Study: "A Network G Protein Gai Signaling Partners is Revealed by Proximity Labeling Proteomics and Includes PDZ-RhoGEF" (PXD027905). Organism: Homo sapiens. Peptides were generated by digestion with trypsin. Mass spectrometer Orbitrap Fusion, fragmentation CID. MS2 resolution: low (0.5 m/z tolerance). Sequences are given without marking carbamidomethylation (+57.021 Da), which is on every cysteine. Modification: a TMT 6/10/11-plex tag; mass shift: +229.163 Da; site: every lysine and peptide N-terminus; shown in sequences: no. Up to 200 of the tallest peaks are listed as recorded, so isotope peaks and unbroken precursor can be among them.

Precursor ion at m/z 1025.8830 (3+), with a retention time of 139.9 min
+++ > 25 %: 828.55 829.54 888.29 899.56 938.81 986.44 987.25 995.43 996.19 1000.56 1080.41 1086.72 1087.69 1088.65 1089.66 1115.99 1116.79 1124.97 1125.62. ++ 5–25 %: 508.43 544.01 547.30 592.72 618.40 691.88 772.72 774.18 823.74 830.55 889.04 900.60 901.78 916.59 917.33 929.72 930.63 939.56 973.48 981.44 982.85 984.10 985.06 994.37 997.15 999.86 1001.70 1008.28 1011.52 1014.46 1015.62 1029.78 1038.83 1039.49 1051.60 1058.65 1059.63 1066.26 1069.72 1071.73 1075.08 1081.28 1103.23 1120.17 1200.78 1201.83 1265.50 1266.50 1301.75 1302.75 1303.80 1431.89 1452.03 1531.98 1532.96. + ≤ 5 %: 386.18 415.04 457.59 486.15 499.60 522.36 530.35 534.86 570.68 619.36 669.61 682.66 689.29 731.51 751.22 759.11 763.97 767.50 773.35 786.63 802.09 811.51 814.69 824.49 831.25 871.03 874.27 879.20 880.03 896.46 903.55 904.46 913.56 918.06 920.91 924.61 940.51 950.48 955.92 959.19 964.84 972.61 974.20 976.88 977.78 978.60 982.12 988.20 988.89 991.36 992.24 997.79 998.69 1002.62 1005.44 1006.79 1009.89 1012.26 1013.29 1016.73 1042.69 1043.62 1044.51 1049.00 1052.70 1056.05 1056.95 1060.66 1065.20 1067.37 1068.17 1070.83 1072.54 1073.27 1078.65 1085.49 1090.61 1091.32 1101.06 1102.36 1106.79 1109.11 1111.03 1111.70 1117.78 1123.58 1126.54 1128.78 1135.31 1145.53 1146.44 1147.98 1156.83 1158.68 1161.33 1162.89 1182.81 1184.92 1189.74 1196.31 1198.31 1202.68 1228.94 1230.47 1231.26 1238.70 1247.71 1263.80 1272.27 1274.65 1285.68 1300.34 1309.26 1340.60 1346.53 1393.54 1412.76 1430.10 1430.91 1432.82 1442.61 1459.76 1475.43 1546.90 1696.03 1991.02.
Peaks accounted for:
547.30: y4
618.40: y5 +A
731.51: y6 +L
828.55: y7 +P
899.56: y8 +A
1000.56: y9 +T
1087.69: y10 +S
1200.78: y11 +L
1301.75: y12 +T
1430.91: y13 +E
767.50: b5
1086.72: b8 +FTA
544.01: b8^2+
592.72: b9^2+ +P
823.74: b13^2+
888.29: b14^2+ +E
938.81: b15^2+ +T
1038.83: b17^2+ +LS
1124.97: b19^2+ +TA
530.35: y4-NH3
1263.80: b10-NH3
929.72: b15-H2O^2+
1080.41: b18-H2O^2+
1058.65: a8
995.43: b16^2+ or y18^2+
619.36: y5 13C
829.54: y7 13C
900.60: y8 13C
1001.70: y9 13C
1088.65: y10 13C
1201.83: y11 13C
1302.75: y12 13C
Putative peptide: RPLGNFTAPPTYTETLSTAPLASWVR, probability 99%
PTMs: only the fixed ones; Theoretical neutral mass: 3074.6392 Da; Error: -3.9 ppm; Share of listed intensity explained: 47%; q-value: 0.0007; From protein: Synaptopodin (SYNPO, Q8N3V7); Taxon: Homo sapiens; Observed mass: 3074.627 Da